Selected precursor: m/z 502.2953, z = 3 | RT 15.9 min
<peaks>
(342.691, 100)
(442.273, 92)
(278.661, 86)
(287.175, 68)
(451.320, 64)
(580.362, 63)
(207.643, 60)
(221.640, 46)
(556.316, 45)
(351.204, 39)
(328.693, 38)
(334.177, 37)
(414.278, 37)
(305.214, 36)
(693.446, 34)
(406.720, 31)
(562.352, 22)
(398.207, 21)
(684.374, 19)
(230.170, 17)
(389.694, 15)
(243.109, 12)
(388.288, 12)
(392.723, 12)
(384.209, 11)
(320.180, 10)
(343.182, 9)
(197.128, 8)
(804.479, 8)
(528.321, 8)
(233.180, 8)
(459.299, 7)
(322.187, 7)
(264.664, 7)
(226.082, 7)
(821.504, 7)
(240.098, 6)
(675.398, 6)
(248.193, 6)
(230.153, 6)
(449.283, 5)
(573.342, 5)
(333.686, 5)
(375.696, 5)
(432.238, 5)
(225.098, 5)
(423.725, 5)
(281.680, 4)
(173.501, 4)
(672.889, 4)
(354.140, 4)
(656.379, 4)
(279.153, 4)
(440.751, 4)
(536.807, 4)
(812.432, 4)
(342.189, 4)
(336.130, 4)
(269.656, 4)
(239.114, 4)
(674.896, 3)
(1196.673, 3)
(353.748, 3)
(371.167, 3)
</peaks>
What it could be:
1. (tmtpro)-HNQQLEK(tmtpro) (99%)
Mods: a TMTpro tag on the N-terminus and a TMTpro tag on K7 | Elemental formula: C53[13C]14H111N15[15N]4O19 | Theoretical neutral mass: 1503.8655 Da | Error: -0.9 ppm | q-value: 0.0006 | Protein match: ERC protein 2 (Erc2, Q8K3M6) | Species: Rattus norvegicus | Observed mass: 1503.864 Da
Identified fragments: 342.691 [b3^2] | 442.273 [b1] | 278.661 [b2^2] | 451.320 [y1] | 580.362 [y2] | 221.640 [b1^2] | 556.316 [b2] | 334.177 [b3-NH3^2] | 414.278 [a1] | 305.214 [cleaved tag] | 693.446 [y3] | 406.720 [b4^2] | 562.352 [y2-H2O] | 398.207 [b4-NH3^2] | 684.374 [b3] | 243.109 [int(NQ)] | 804.479 [y4-NH3] | 528.321 [a2] | 821.504 [y4] | 333.686 [b3-H2O^2] | 281.680 [y2-H2O^2] | 656.379 [a3] | 812.432 [b4] | 269.656 [b2-H2O^2] | 371.167 [int(NQQ)]

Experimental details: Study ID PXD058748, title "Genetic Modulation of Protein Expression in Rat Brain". The specimen is from Rattus norvegicus. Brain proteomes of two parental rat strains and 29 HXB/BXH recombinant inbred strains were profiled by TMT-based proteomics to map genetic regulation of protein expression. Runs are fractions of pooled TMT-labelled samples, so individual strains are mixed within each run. Conditions of this sample: material: whole brain. The proteins were cleaved with trypsin. Instrument: Orbitrap Fusion; fragmentation: HCD.